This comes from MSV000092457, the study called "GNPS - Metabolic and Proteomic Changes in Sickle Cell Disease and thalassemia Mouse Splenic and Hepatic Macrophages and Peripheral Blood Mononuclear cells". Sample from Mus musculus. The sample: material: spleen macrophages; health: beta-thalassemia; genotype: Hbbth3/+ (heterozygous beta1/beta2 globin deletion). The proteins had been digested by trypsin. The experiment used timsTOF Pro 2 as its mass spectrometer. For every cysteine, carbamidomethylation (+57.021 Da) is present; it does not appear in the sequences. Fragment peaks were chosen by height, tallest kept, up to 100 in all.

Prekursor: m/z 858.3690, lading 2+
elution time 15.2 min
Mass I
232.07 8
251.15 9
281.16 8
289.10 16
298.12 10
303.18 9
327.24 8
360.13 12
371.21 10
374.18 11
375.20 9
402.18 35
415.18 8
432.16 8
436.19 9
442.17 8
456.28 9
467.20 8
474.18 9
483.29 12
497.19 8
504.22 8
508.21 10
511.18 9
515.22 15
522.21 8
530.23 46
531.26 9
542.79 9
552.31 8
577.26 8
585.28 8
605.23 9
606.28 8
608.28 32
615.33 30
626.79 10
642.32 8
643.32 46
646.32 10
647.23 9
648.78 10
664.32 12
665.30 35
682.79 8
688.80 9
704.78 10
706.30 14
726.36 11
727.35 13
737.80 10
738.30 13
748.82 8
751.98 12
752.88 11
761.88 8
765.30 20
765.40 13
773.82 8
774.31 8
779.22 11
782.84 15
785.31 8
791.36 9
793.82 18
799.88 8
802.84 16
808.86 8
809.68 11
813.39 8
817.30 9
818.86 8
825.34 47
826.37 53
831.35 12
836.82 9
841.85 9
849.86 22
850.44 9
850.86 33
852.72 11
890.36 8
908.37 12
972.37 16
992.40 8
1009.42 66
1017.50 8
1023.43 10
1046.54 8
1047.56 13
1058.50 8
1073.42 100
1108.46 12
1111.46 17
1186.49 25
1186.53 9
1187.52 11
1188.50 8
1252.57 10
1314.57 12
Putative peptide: LGACQITM[+15.9949]CGTGM[+15.9949]QR
Confidence: very high, 99%
Molecular formula: C65H114N22O24S4 | Mass error: -1.4 ppm | Bonds covered: 9 of 14 | Source protein: Phosphatidylinositol 3,4,5-trisphosphate-dependent Rac exchanger 1 protein (Prex1, Q69ZK0) | Residues: 1566-1580 | Taxon: Mus musculus | Precursor neutral mass: 1714.723 Da | Order not fixed by the main ion series: L1-A3, T11-M13, Q14-R15
Identified fragments: 289.10 internal-GAC | 303.18 y2 | 402.18 b4 | 522.21 internal-ITM[+15.9949]C | 530.23 b5 | 608.28 y5 | 615.33 a6 | 643.32 b6 | 648.78 y11-H2O(2+) | 665.30 y6 | 726.36 b7-H2O | 727.35 b7-NH3 | 737.80 y12(2+) | 738.30 y12(2+) M+1 | 825.34 y7 | 826.37 prec-CH4SO(2+) | 849.86 prec-NH3(2+) | 908.37 y8-CH4SO | 972.37 y8 | 1009.42 y9-CH4SO | 1073.42 y9 | 1108.46 b10 | 1186.49 y10 | 1314.57 y11